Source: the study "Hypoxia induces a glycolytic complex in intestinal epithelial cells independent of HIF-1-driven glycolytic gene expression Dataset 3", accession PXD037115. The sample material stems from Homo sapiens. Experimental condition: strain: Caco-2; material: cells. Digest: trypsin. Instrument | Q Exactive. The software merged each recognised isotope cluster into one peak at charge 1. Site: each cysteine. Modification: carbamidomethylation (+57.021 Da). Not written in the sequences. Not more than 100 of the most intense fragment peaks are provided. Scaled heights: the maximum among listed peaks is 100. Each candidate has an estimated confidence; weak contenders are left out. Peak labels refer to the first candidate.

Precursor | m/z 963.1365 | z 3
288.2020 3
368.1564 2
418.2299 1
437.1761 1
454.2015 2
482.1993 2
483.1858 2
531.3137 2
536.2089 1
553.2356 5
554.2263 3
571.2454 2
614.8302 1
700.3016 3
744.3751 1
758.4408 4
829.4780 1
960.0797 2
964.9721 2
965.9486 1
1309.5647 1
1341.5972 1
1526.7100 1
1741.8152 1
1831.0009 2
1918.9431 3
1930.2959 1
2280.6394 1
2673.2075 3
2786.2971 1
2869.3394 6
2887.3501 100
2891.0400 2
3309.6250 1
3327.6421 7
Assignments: no assignments
Sequences that fit: unidentified